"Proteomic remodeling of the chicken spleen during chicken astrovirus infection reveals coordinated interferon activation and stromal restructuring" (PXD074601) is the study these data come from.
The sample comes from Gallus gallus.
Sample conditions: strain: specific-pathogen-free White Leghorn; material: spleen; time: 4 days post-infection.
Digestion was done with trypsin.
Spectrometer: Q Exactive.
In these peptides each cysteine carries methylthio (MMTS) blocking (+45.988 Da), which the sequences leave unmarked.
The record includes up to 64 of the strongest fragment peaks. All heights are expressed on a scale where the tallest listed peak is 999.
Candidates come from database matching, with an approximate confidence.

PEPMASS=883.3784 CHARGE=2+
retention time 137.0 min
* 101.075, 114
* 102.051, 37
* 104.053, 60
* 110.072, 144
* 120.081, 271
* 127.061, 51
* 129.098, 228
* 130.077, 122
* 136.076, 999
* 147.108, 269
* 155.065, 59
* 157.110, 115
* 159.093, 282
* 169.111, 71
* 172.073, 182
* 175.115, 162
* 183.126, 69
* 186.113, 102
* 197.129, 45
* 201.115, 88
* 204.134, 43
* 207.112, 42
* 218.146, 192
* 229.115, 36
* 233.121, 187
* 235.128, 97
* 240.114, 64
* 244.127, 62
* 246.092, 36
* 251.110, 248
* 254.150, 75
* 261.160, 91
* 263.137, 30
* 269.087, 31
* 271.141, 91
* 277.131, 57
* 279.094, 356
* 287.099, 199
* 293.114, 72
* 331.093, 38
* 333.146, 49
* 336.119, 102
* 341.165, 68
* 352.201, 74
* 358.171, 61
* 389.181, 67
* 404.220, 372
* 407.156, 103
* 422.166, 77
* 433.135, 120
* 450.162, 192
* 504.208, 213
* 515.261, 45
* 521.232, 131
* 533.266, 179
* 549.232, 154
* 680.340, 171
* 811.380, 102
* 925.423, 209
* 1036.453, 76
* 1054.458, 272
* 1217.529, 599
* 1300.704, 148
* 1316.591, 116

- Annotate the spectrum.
  m/z 218.15: y2 +AK
m/z 533.27: y4 +EW
m/z 680.34: y5 +F
m/z 811.38: y6 +M
m/z 925.42: y7 +N
m/z 1054.46: y8 +E
m/z 1217.53: y9 +Y
m/z 1316.59: y10 +V
m/z 279.09: b2 +YD
m/z 336.12: b3 +G
m/z 450.16: b4 +N
m/z 549.23: b5 +V
m/z 515.26: y4-H2O
m/z 1036.45: y8-H2O
m/z 433.14: b4-NH3
m/z 422.17: a4
m/z 521.23: a5
m/z 172.07: GN internal
m/z 246.09: NM internal
m/z 263.14: VY internal
m/z 271.14: GNV internal
m/z 287.10: DGN internal
m/z 293.11: YE internal
m/z 407.16: YEN internal
m/z 104.05: imm M
m/z 120.08: imm F
m/z 136.08: imm Y
m/z 159.09: imm W

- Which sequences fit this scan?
  YDGNVYENMFEWAK, probability 0.99

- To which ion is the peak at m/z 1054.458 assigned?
  That's y8 at m/z 1054.458, in other words the last 8 residues (ENMFEWAK), charge 1+.

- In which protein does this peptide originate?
  Acyl-coenzyme A oxidase (ACOX1, A0A8V1AKL4), residues 708 to 721; it is shared, with other genes numbering 1.

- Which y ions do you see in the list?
  y2, y4, y5, y6, y7, y8, y9 and y10.

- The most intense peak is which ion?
  m/z 136.076 represents imm Y, namely the immonium ion of tyrosine.